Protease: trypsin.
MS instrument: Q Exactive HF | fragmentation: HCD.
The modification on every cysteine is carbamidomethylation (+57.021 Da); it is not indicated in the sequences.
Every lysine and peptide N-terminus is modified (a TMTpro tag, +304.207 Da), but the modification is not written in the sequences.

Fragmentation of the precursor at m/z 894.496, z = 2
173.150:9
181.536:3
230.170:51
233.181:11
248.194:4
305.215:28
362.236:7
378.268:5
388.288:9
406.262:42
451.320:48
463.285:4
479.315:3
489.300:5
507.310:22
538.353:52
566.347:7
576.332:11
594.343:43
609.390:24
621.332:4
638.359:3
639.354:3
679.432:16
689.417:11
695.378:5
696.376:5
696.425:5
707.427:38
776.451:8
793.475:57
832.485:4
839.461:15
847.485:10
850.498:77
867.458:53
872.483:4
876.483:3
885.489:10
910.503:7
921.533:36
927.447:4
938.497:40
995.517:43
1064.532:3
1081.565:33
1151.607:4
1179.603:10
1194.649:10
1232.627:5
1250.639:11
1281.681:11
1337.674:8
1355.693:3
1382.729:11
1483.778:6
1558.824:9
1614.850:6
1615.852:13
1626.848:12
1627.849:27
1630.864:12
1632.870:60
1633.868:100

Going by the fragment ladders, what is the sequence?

Precursor: m/z 894.496; charge: 2+; neutral mass: 1786.977 Da.

y series, reading in from the C-terminus, initial value water plus a proton (19.018):
y1 451.320: +432.302 = K(+304.21)
y2 538.353: +87.033 = S
y3 609.390: +71.037 = A
y4 696.425: +87.035 = S
y5 793.475: +97.050 = P
y6 850.498: +57.023 = G
y7 921.533: +71.035 = A
y8 1081.565: +160.032 = C(+57.02)
y9 1194.649: +113.084 = L/I
y10 1281.681: +87.032 = S
y11 1382.729: +101.048 = T
Last y -> MH+ (whole peptide): 405.26 = T with the terminal +304.21

Beginning at a proton (1.007), read the b ions from the N-terminus:
b1 406.262: +405.255 = T with the terminal +304.21
b2 507.310: +101.048 = T
b3 594.343: +87.033 = S
b4 707.427: +113.084 = L/I
b5 867.458: +160.031 = C(+57.02)
b6 938.497: +71.039 = A
b7 995.517: +57.020 = G
b9 1179.603: +184.086 = possibly P + S
b10 1250.639: +71.036 = A
b11 1337.674: +87.035 = S
MH+ minus water minus the last b ion: 432.30 = K(+304.21)

The peptide assignment is TTSLCAGPSASK, for which the calculated mass is 1786.974 Da. The masses do not tell L from I, so that choice is not read from the ladders.

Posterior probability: 0.99
Fragment assignments: 305.215 -> cleaved tag | 378.268 -> a1+ | 406.262 -> b1+ | 451.320 -> y1+ | 479.315 -> a2+ | 489.300 -> b2-H2O+ | 507.310 -> b2+ | 538.353 -> y2+ | 566.347 -> a3+ | 576.332 -> b3-H2O+ | 594.343 -> b3+ | 609.390 -> y3+ | 679.432 -> a4+ | 689.417 -> b4-H2O+ | 696.425 -> y4+ | 707.427 -> b4+ | 776.451 -> y5-NH3+ | 793.475 -> y5+ | 832.485 -> y6-H2O+ | 839.461 -> a5+ | 850.498 -> y6+ | 867.458 -> b5+ | 885.489 -> precursor-H2O++ | 910.503 -> a6+ | 921.533 -> y7+ | 938.497 -> b6+ | 995.517 -> b7+ | 1064.532 -> y8-NH3+ | 1081.565 -> y8+ | 1151.607 -> a9+ | 1179.603 -> b9+ | 1194.649 -> y9+ | 1232.627 -> b10-H2O+ | 1250.639 -> b10+ | 1281.681 -> y10+ | 1337.674 -> b11+ | 1382.729 -> y11+